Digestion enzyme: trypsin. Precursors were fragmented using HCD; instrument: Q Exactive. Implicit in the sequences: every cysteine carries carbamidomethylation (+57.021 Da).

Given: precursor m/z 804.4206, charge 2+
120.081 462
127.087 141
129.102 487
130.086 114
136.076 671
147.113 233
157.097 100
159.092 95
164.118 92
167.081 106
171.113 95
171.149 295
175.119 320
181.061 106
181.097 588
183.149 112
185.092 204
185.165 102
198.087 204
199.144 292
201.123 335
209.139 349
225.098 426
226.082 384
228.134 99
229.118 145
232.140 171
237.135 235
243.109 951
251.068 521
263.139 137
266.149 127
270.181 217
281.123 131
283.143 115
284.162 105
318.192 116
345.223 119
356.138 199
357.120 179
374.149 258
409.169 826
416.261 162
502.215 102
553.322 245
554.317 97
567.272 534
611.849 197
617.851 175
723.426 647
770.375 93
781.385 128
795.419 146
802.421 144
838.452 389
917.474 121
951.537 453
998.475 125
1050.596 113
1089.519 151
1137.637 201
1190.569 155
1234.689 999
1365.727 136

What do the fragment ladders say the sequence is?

The precursor m/z of 804.4206 at charge 2+ translates to a neutral mass of 1606.827 Da.

y series, read from the C-terminus, starting from water plus a proton (19.018):
y1 175.119: +156.101 = R
y2 232.140: +57.021 = G
y3 345.223: +113.083 = L/I
y4 416.261: +71.038 = A
y5 553.322: +137.061 = H
y7 723.426: +170.104 = possibly A + V, or G + L/I (order not shown)
y8 838.452: +115.026 = D
y9 951.537: +113.085 = L/I
y10 1050.596: +99.059 = V
y11 1137.637: +87.041 = S
y12 1234.689: +97.052 = P
y13 1365.727: +131.038 = M
Final y -> MH+: 242.11 = possibly E + L/I, or N + Q (order not shown)

Start at 1.007 (a proton) and follow the b series from the N-terminus:
b2 243.109: +242.102 = possibly N + Q (order not shown)
b3 374.149: +131.040 = M

These singly charged ions give only part of the sequence: (242.102 Da)MPSVLD(170.104 Da)HALGR. Read L as L or I.

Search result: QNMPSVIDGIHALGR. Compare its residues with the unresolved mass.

242.102 Da is QN, whose residues add up to 242.102.
170.104 Da is GI, whose residues add up to 170.106.
Whole peptide: calculated 1606.825 Da, measured 1606.827.

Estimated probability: 0.99
Fragment assignments:
- y1, 175.119
- y2, 232.140
- y3, 345.223
- y4, 416.261
- y5, 553.322
- y7, 723.426
- y8, 838.452
- y9, 951.537
- y10, 1050.596
- y11, 1137.637
- y12, 1234.689
- y12 2+, 617.851
- y13, 1365.727
- b2, 243.109
- b3, 374.149
- b2-H2O, 225.098
- b2-NH3, 226.082
- b3-H2O, 356.138
- b3-NH3, 357.120
- parent-H2O 2+, 795.419
- internal-PS-CO, 157.097
- internal-PS-H2O, 167.081
- internal-GI, 171.113
- internal-PS, 185.092
- internal-ID-CO, 201.123
- internal-ID, 229.118
- internal-PSV-H2O, 266.149
- internal-PSV, 284.162